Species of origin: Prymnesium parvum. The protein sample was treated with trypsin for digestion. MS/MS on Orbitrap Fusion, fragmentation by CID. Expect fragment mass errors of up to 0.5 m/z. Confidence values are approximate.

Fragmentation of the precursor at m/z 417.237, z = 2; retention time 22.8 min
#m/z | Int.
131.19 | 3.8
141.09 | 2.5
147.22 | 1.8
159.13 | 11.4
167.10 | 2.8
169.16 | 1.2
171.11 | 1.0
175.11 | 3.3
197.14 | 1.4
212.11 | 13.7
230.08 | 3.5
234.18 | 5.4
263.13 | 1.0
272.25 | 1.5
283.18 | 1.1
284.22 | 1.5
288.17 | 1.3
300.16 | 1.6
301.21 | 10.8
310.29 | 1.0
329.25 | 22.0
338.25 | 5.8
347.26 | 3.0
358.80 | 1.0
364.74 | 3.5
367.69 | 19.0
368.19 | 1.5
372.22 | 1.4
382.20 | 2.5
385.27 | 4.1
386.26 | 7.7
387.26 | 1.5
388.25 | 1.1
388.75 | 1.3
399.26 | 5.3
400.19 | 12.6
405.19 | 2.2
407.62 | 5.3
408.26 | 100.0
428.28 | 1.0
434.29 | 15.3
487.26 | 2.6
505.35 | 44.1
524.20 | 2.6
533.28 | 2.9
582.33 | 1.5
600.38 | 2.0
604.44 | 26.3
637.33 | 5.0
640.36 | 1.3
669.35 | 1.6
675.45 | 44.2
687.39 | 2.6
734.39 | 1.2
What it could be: {"GTAVASLSK": "99%"}
Modifications: none; Calculated monoisotopic mass: 832.4654 Da; Explained intensity: 78%; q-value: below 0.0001; Measured neutral mass: 832.459 Da
Identified fragments: y2 (234.18), y3 (347.26), y4 (434.29), y5 (505.35), y6 (604.44), y7 (675.45), y7++ (338.25), b2 (159.13), b3 (230.08), b4 (329.25), b5 (400.19), b6 (487.26), b7 (600.38), b8 (687.39), b2-H2O (141.09), b3-H2O (212.11), b5-H2O (382.20), a2 (131.19), a4 (301.21), p-H2O++ (408.26)